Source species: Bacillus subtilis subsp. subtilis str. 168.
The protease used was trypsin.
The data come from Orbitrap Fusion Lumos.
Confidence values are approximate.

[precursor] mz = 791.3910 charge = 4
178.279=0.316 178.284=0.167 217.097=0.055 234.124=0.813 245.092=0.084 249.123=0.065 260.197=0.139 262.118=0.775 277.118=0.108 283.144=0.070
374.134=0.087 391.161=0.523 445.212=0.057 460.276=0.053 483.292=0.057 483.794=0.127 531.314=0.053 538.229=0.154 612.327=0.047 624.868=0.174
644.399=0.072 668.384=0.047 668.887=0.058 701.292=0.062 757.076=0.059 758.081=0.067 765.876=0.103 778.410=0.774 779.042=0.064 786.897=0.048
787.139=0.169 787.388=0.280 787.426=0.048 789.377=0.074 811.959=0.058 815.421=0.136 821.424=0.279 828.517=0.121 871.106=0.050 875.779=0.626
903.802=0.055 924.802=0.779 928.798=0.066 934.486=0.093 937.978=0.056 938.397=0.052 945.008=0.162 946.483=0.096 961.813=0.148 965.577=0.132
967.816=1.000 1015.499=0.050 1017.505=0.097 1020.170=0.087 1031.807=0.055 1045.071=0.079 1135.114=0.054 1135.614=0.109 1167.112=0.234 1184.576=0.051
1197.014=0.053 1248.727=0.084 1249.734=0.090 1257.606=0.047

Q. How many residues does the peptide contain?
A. Peptide length = 28 residues.

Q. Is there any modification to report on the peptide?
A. Yes, it is modified: oxidation on M8.

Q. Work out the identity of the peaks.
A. y2 +LK 260.197, y4 +AE 460.276, y5 +A 531.314, y6 +L 644.399, y8 +AI 828.517, y9 +H 965.577, y9 2+ 483.292, y12 +PSV 1248.727, y12 2+ 624.868, y13 2+ +S 668.384, y16 2+ +SSL 811.959, y18 2+ +HE 945.008, y20 2+ +TV 1045.071, y22 2+ +PM(+15.99) 1167.112, y22 3+ 778.410, y23 3+ +E 821.424, y24 3+ +Y 875.779, y25 3+ +F 924.802, y26 3+ +E 967.816, b2 +NF 262.118, b3 +E 391.161, b4 +F 538.229, b5 +Y 701.292, y22-CH4SO 2+ 1135.114, b2-NH3 245.092, b3-NH3 374.134, a2 234.124, precursor-NH3 4+ 787.139, FE-CO internal 249.123, FE internal 277.118, PM(+15.99)TV internal 445.212, y13 2+ isotope 668.887, precursor-NH3 4+ isotope 787.388, y22-CH4SO 2+ isotope 1135.614, y12 isotope 1249.734

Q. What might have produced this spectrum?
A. NFEFYEPM(+15.99)TVHESSLSPSVHAILAAELK, high